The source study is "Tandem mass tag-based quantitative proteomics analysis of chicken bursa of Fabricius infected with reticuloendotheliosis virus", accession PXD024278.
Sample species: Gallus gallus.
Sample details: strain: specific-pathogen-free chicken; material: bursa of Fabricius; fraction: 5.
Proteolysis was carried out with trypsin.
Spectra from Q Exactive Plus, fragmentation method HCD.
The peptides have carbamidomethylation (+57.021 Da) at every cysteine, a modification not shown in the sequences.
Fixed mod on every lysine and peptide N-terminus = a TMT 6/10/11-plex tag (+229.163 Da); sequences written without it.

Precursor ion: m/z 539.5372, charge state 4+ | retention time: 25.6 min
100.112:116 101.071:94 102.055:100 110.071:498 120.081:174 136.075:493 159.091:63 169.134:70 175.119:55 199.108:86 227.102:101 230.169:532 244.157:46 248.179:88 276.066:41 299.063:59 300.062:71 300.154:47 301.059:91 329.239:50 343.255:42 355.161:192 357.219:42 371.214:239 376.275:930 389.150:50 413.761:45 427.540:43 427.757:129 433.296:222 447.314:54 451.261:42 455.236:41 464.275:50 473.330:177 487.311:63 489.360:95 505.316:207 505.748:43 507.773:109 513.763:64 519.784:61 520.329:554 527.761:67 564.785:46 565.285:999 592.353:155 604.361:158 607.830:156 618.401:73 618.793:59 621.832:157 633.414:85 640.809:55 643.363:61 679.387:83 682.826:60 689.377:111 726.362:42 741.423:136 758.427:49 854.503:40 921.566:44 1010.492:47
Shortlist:
- VFQHLCDIYASSEK (confident)
Molecular formula: C91[13C]8H153N21[15N]2O28S
Theoretical neutral mass: 2154.1185 Da
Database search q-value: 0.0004
Source protein: Protein RRP5 homolog (PDCD11, A0A8V0ZNQ3)
Location: 1690-1703
Species: Gallus gallus
Precursor neutral mass: 2154.120 Da
Residues the ladder does not order: F2-Q3, Y9-A10
Peak annotations:
- b7^2, 565.285
- y1, 376.275
- cleaved tag, 230.169
- immonium H, 110.071
- immonium Y, 136.075
- b4^2, 371.214
- y2, 505.316
- immonium F, 120.081
- b3, 604.361
- b8^2, 621.832
- y3, 592.353
- b4, 741.423
- b5^2, 427.757
- b6^2, 507.773
- immonium E, 102.055
- immonium Q, 101.071
- y4, 679.387
- y2-18, 487.311
- internal LCD, 389.150
- b1, 329.239
- y2-18^2, 244.157
- internal CD, 276.066
- b5, 854.503